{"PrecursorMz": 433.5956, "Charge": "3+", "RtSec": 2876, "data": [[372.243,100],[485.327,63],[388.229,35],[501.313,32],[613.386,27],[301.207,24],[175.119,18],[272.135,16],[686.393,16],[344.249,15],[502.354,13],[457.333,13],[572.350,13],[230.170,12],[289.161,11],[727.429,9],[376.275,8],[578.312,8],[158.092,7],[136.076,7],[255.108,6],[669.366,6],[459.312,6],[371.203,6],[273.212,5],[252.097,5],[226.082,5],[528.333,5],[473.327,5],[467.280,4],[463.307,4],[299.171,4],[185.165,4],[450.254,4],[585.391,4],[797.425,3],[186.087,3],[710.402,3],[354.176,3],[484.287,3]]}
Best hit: (+229.16)-AAIQNALVNR - confident
Modifications: a TMT 6/10/11-plex tag on the N-terminus
Molecular formula: C53[13C]4H100N17[15N]O16
Error: -1.5 ppm
Matched intensity: 84%
Bond coverage: 9 of 9
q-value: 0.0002
Protein match: Vinculin (Vinc, O46037)
Taxon: Drosophila melanogaster
Measured neutral mass: 1297.765 Da
Order not fixed by the main ion series: none
Fragment assignments: 158.092 [y1-NH3], 175.119 [y1], 186.087 [int NA], 230.170 [whole tag], 272.135 [y2-NH3], 273.212 [a1], 289.161 [y2], 299.171 [int NAL], 301.207 [b1], 344.249 [a2], 371.203 [y3-NH3], 372.243 [b2], 388.229 [y3], 457.333 [a3], 484.287 [y4-NH3], 485.327 [b3], 501.313 [y4], 572.350 [y5], 585.391 [a4], 613.386 [b4], 669.366 [y6-NH3], 686.393 [y6], 710.402 [b5-NH3], 727.429 [b5], 797.425 [y7-NH3]

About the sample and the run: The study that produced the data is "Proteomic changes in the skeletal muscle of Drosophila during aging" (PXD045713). Source organism: Drosophila melanogaster. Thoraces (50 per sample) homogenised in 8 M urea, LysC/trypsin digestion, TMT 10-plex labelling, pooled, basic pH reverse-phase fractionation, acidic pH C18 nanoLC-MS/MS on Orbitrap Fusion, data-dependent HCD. The sample: run type: fraction series; strain: w1118; material: thorax (skeletal muscle), male; mixed conditions: age 1 week and 8 weeks; fraction: 2. Cleavage enzyme: trypsin. For these measurements the instrument was Orbitrap Fusion and fragmentation was done by HCD.